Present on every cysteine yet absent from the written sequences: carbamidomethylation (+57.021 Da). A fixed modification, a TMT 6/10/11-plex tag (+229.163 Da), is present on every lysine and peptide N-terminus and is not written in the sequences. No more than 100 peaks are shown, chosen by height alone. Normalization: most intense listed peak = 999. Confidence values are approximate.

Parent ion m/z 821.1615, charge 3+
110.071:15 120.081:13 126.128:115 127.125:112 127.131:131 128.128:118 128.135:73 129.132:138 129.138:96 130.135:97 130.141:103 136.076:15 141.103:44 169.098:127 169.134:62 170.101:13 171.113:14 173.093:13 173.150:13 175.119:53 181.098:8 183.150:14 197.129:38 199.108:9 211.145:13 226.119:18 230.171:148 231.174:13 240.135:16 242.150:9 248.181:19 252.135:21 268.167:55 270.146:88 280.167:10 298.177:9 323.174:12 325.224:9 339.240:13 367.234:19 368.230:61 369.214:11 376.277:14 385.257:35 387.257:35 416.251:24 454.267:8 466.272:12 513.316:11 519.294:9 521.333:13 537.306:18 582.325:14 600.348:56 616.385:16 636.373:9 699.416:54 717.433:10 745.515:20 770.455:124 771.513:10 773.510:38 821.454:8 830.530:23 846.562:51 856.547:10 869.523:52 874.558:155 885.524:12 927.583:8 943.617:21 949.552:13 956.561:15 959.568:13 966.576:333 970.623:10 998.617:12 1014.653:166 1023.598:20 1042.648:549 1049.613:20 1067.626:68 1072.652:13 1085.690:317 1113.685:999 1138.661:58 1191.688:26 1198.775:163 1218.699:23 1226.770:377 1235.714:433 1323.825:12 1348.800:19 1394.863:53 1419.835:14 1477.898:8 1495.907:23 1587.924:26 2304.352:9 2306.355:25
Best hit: WKTPAAIPATPVAVSQPIR [99%]
Formula: C109[13C]8H191N27[15N]2O28; Monoisotopic mass: 2460.4622 Da; Precursor mass error: +0.2 ppm; Matched intensity: 94%; Protein match: Afadin (AFDN, P55196); Protein positions: 1343-1361; Protein's organism: Homo sapiens; Measured neutral mass: 2460.463 Da
Peak labels:
175.119,y(1)
385.257,y(3)
513.316,y(4)
600.348,y(5)
699.416,y(6)
770.455,y(7)
869.523,y(8)
966.576,y(9)
1067.626,y(10)
1138.661,y(11)
1235.714,y(12)
1348.800,y(13)
1419.835,y(14)
1587.924,y(16)
416.251,b(1)
773.510,b(2)
387.257,b(2)^2+
874.558,b(3)
1042.648,b(5)
1113.685,b(6)
1226.770,b(7)
1323.825,b(8)
1394.863,b(9)
1495.907,b(10)
368.230,y(3)-NH3
949.552,y(9)-NH3
1049.613,y(10)-H2O
1218.699,y(12)-NH3
856.547,b(3)-H2O
1477.898,b(10)-H2O
745.515,a(2)
846.562,a(3)
1014.653,a(5)
1085.690,a(6)
1198.775,a(7)
141.103,internal PA-CO
169.098,internal PA
169.134,internal PV-CO
171.113,internal VA
173.093,internal AT
181.098,internal TP-H2O
183.150,internal IP-CO
197.129,internal PV
199.108,internal TP
211.145,internal IP
226.119,internal QP
240.135,internal PAA
252.135,internal TPA-H2O
268.167,internal PVA
270.146,internal TPA
280.167,internal TPV-H2O
298.177,internal TPV
367.234,internal PVAV
369.214,internal ATPV
454.267,internal PVAVS
537.306,internal PATPVA
582.325,internal PVAVSQ
230.171,tag ion
126.128,reporter
127.125,reporter
127.131,reporter
128.128,reporter
128.135,reporter
129.132,reporter
129.138,reporter
130.135,reporter
130.141,reporter
170.101,internal PA M+1
231.174,tag ion M+1

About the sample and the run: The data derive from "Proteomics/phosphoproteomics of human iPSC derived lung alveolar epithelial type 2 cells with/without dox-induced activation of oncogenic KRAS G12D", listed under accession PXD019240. Sample organism: Homo sapiens. Proteolysis: trypsin. The spectra were recorded on Q Exactive HF-X. Note that fragments of known charge are reported as if singly charged.